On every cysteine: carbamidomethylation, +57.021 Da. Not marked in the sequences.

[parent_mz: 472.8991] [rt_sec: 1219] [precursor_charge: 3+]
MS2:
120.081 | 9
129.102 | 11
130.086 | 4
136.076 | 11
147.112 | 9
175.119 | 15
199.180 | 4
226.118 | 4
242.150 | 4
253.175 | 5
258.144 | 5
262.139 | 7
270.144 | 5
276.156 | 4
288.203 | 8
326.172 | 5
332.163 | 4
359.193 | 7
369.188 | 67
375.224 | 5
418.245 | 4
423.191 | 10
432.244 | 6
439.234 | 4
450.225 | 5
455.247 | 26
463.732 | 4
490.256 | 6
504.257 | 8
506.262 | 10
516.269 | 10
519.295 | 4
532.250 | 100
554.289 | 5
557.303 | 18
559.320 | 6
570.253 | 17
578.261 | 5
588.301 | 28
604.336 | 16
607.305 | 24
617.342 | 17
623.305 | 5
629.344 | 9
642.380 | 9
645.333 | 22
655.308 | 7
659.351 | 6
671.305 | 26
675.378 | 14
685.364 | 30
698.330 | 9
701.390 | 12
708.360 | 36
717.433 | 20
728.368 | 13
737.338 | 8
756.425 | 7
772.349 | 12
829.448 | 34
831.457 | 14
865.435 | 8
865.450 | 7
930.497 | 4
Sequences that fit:
#1 RPDYITTFM[Oxidation]EK: 99%
Mods: oxidation on M9
Chemical formula: C63H97N15O20S
Theoretical neutral mass: 1415.6755 Da
Precursor error: -0.0 ppm
Matched intensity: 46%
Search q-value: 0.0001
Neutral mass: 1415.675 Da
Order not shown by the fragments: R1-D3
What each peak is: 147.112 is y_1, 276.156 is y_2, 423.191 is y_3, 570.253 is y_4, 671.305 is y_5, 772.349 is y_6, 369.188 is b_3, 532.250 is b_4, 645.333 is b_5, 129.102 is y_1-H2O, 130.086 is y_1-NH3, 258.144 is y_2-H2O, 359.193 is y_3-CH4SO, 506.262 is y_4-CH4SO, 607.305 is y_5-CH4SO, 728.368 is b_6-H2O, 504.257 is a_4, 617.342 is a_5, 120.081 is imm(F), 136.076 is imm(Y)

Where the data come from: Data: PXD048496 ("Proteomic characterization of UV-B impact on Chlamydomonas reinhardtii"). Organism: Chlamydomonas reinhardtii. The protein sample was treated with trypsin for digestion. The measurements were made on Q Exactive HF.